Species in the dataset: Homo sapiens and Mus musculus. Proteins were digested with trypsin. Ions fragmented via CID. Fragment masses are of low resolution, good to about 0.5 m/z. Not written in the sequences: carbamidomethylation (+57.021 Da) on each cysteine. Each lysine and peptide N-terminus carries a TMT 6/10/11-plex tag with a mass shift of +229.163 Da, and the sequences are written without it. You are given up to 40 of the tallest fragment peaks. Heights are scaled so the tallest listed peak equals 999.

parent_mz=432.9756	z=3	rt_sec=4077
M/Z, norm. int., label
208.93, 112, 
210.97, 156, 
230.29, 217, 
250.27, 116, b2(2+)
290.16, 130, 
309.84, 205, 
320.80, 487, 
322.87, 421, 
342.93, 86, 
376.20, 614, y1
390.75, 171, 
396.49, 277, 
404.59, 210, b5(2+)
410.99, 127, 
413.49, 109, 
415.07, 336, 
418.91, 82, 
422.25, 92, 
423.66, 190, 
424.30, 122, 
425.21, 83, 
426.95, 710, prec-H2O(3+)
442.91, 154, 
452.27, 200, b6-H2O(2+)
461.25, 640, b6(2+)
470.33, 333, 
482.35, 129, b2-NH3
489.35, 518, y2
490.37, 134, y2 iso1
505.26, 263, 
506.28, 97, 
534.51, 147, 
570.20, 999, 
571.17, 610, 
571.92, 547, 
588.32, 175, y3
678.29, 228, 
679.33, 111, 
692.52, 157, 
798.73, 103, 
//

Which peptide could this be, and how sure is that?
LRPLVIK
Estimated confidence: high, 95%
Could also be: none found

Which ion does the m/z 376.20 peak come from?
The ion y1 accounts for m/z 376.20: the last residue (K), charge 1+.

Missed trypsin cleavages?
It has none.

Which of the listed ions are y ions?
y1, y2 and y3.

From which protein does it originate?
CCAAT/enhancer-binding protein alpha (CEBPA, P49715, Homo sapiens), residues 155 to 161 (other genes whose proteins hold it: 3).